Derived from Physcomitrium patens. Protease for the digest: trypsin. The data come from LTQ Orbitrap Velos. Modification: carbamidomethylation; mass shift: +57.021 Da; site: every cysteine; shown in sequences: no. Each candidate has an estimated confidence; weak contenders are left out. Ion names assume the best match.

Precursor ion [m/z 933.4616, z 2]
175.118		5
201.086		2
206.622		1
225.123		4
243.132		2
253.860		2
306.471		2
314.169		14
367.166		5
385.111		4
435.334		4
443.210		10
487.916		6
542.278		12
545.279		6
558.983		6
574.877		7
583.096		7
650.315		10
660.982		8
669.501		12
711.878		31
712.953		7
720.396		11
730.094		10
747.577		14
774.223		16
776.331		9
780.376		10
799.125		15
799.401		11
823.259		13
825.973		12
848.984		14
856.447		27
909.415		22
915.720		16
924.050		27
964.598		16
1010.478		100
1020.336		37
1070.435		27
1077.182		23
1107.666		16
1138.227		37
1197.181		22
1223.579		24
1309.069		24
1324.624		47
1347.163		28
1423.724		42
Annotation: {"175.12": "y1", "225.12": "b2-H2O", "243.13": "b2", "314.17": "b3", "443.21": "b4", "542.28": "b5", "780.38": "y6", "856.45": "b8", "909.42": "y7", "1010.48": "y8", "1223.58": "y10", "1324.62": "y11", "1423.72": "y12"}
Peptide matches:
1. (+42.01)-SIAEVTNVTEYEELAR, 99%
Modified residues: acetylation on the N-terminus
Elemental formula: C80H128N20O31
Matched intensity: 38%
Bonds covered: 9 of 15